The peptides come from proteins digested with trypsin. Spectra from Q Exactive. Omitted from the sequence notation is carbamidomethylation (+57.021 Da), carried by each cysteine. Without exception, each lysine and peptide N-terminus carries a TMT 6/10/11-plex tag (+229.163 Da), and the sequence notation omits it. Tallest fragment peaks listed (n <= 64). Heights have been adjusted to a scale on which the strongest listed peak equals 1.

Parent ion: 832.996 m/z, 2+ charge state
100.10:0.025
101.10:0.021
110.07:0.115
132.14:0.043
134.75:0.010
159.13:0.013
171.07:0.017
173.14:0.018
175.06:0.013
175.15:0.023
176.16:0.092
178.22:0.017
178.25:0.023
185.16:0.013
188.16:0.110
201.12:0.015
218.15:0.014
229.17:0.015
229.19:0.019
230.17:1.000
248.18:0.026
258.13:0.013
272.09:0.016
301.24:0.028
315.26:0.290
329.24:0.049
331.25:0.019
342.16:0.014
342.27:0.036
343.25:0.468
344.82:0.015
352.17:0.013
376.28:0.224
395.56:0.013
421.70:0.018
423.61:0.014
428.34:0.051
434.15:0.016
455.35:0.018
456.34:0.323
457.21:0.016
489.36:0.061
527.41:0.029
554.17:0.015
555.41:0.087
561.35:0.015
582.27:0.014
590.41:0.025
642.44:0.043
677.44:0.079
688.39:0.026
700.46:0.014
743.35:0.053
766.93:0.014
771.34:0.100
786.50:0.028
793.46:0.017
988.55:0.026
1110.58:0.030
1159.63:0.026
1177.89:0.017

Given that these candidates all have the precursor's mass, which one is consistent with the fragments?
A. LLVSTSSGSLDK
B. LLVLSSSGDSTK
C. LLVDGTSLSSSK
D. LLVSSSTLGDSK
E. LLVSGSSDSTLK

E: LLVSGSSDSTLK. Series b and y, matched ions: 6 for A, 5 for B, 5 for C, 6 for D and 11 for E.

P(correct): 0.99
Peak annotations:
230.17	intact tag
315.26	a_1
343.25	b_1
376.28	y_1
428.34	a_2
456.34	b_2
489.36	y_2
527.41	a_3
555.41	b_3
590.41	y_3
642.44	b_4
677.44	y_4
786.50	b_6
988.55	b_8
1110.58	y_9